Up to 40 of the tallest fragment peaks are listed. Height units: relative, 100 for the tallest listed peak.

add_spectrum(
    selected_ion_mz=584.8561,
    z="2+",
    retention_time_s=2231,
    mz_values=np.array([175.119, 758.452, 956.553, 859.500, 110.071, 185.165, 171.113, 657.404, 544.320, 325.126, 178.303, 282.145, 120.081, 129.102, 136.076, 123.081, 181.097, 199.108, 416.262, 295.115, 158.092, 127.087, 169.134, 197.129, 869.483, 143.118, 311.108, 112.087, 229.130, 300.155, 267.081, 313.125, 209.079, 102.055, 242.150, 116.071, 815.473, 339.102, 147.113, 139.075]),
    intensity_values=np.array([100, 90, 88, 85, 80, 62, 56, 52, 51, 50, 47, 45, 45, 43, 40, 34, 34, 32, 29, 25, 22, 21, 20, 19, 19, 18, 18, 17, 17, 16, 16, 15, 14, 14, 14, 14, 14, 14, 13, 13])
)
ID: VIPTTLQAVAR
Posterior probability: 0.99
Chemical formula: C52H93N15O15 | Calculated mass: 1167.6976 Da | Share of listed intensity explained: 58% | Bonds covered: 7 of 10 | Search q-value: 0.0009 | Measured neutral mass: 1167.698 Da
Explained peaks:
112.087 imm. R-NH3
143.118 AV-CO internal
158.092 y1-NH3
171.113 AV internal
175.119 y1
181.097 PT-H2O internal
185.165 a2
199.108 PT internal
229.130 y2-NH3
242.150 LQ internal
282.145 PTT-H2O internal
300.155 PTT internal
416.262 y4
544.320 y5
657.404 y6
758.452 y7
859.500 y8
956.553 y9

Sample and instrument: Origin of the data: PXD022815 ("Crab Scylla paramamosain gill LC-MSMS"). Organism: Scylla paramamosain. Digestion enzyme: trypsin. Acquisition details: instrument Orbitrap Fusion Lumos, fragmentation HCD.